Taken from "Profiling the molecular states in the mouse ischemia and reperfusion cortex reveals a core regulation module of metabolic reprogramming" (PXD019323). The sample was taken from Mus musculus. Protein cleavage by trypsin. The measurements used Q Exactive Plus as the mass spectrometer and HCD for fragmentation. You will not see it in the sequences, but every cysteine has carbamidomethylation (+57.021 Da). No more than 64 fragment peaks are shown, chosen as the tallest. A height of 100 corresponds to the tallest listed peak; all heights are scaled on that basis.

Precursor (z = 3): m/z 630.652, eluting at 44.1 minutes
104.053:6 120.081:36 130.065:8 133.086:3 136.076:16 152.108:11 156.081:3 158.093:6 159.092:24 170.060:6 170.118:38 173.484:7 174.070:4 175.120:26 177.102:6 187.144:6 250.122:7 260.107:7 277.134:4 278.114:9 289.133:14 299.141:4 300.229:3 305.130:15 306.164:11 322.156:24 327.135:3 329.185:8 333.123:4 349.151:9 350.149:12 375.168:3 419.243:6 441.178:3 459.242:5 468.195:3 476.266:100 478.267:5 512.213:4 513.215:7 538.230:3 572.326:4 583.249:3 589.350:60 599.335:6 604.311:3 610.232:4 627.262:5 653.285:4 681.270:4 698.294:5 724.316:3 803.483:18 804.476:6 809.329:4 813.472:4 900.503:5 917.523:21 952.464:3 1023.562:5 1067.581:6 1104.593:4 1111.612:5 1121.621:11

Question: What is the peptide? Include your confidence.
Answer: WYYNAAGFNK[hydroxyisobutyryl]LGLMR (0.90)

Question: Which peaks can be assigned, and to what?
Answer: 476.266 = y4, 589.350 = y5, 120.081 = imm. F, 175.120 = y1, 159.092 = imm. W, 322.156 = a2, 917.523 = y7, 803.483 = y6, 136.076 = imm. Y, 289.133 = y2-NH3, 350.149 = b2, 306.164 = y2, 1121.621 = y9, 278.114 = YN internal, 349.151 = YNA internal, 329.185 = NK[hydroxyisobutyryl] internal, 513.215 = b3, 419.243 = y3, 158.093 = y1-NH3, 104.053 = imm. M, 900.503 = y7-NH3, 459.242 = y4-NH3, 698.294 = b5, 627.262 = b4, 610.232 = b4-NH3, 681.270 = b5-NH3, 1104.593 = y9-NH3, 572.326 = y5-NH3, 512.213 = YYNA internal, 299.141 = YY-CO internal, 809.329 = b7-NH3, 441.178 = YYN internal, 327.135 = YY internal

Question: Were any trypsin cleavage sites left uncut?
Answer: None present.

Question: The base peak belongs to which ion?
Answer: The ion y4 gives the peak at m/z 476.266; it corresponds to the last 4 residues (GLMR), charge 1+.

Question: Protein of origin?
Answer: Cytochrome b-c1 complex subunit 7 (Uqcrb, Q9D855), residues 20 to 34.

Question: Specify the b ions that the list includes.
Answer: b2, b3, b4 and b5.